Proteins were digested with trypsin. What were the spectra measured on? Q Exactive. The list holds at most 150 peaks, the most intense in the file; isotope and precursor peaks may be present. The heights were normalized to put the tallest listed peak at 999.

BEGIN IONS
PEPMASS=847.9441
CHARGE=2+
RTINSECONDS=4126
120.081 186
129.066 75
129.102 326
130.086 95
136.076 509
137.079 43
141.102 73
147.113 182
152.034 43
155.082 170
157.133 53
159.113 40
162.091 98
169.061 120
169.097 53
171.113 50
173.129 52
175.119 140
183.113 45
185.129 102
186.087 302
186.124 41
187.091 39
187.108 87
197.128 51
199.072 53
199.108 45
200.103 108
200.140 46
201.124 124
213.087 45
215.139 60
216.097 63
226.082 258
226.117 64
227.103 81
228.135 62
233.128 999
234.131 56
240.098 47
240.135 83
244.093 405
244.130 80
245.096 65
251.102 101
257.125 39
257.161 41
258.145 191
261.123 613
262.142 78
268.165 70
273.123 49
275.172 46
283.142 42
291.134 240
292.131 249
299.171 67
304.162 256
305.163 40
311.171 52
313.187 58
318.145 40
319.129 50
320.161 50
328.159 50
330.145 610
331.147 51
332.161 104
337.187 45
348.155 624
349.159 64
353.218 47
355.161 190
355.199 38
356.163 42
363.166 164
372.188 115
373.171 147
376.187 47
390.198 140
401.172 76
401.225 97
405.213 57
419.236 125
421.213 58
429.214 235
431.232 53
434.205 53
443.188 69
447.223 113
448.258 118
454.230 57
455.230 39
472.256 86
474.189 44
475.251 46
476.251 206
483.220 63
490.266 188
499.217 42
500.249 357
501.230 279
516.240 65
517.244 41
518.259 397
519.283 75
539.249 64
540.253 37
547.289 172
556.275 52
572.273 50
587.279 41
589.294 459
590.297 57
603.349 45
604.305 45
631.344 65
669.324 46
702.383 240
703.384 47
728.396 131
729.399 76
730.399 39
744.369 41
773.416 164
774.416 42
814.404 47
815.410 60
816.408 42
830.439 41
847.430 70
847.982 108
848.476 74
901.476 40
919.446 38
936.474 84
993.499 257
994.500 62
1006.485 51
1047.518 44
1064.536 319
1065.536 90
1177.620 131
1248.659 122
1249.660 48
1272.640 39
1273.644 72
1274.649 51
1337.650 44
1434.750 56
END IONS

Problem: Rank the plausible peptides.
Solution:
1) PYSVAIAGYALAQQDK [0.99]

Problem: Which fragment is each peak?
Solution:
129.066 → internal AG
129.102 → y1-H2O
130.086 → y1-NH3
136.076 → Y immonium
137.079 → Y immonium iso1
147.113 → y1
157.133 → internal AI-CO
159.113 → internal SV-CO
169.097 → internal SV-H2O
171.113 → internal VA
185.129 → internal AI
187.108 → internal SV
200.103 → internal AQ
216.097 → internal QD-CO
233.128 → a2
234.131 → a2 iso1
240.135 → internal SVA-H2O
244.093 → internal QD
244.130 → y2-H2O
245.096 → internal QD iso1
251.102 → internal YS
257.125 → internal QQ
258.145 → internal SVA
261.123 → b2
262.142 → y2
292.131 → internal AGY
313.187 → internal LAQ
320.161 → a3
328.159 → internal AQQ
330.145 → b3-H2O
331.147 → b3-H2O iso1
348.155 → b3
349.159 → b3 iso1
363.166 → internal AGYA
372.188 → y3-H2O
373.171 → y3-NH3
390.198 → y3
405.213 → internal IAGY
429.214 → b4-H2O
443.188 → internal AQQD
447.223 → b4
490.266 → a5
500.249 → b5-H2O
501.230 → y4-NH3
518.259 → b5
572.273 → y5-NH3
589.294 → y5
590.297 → y5 iso1
603.349 → a6
631.344 → b6
702.383 → b7
703.384 → b7 iso1
773.416 → y7
774.416 → y7 iso1
919.446 → y8-NH3
936.474 → y8
993.499 → b10
994.500 → b10 iso1
1047.518 → y10-NH3
1064.536 → y10
1065.536 → y10 iso1
1177.620 → b12
1248.659 → y12
1249.660 → y12 iso1
1434.750 → y14

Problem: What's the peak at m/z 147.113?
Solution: The signal at m/z 147.113 is annotated y1: the last residue (K), charge 1+.

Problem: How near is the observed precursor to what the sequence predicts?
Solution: By calculation the m/z is 847.9410, which means an error of +3.6 ppm.